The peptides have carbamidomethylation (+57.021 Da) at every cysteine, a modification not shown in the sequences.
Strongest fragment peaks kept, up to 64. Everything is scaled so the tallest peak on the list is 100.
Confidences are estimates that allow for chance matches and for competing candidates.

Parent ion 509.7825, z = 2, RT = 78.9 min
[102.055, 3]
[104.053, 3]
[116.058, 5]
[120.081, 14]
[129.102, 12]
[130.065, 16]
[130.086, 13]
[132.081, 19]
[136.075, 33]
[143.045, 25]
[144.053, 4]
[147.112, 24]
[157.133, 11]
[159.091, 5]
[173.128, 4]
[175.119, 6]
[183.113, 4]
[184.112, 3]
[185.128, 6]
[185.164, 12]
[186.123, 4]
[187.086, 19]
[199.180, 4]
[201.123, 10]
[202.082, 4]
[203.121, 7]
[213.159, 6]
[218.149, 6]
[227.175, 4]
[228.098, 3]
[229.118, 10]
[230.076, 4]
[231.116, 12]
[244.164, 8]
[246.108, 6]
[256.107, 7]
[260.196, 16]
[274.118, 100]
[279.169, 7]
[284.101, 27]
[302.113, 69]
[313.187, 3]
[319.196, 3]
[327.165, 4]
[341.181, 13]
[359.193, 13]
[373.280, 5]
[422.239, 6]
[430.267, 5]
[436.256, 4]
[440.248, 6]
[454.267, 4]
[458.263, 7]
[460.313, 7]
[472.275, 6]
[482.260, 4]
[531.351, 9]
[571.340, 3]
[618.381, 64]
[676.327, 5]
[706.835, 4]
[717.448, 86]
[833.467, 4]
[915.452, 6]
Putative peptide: DWVSASLIK
ID confidence: firm
Modified residues: none
Theoretical neutral mass: 1017.5495 Da
Precursor mass error: +0.9 ppm
Explained intensity: 59%
Cleavages seen: 7 of 8
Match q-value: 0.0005
Observed mass: 1017.550 Da
Residues the ladder does not order: D1-W2
Identified fragments: 129.102 y1-H2O; 130.086 y1-NH3; 147.112 y1; 159.091 immonium W; 173.128 internal SL-CO; 183.113 internal SL-H2O; 199.180 internal LI-CO; 201.123 internal SL; 227.175 internal LI; 228.098 internal SAS-H2O; 246.108 internal SAS; 260.196 y2; 274.118 a2; 284.101 b2-H2O; 302.113 b2; 359.193 internal SASL; 373.280 y3; 460.313 y4; 531.351 y5; 618.381 y6; 717.448 y7

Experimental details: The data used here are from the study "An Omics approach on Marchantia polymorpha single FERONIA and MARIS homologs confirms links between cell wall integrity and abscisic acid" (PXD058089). The sample was prepared from Marchantia polymorpha. Digested with trypsin. Recorded with HCD fragmentation (instrument: Q Exactive Plus).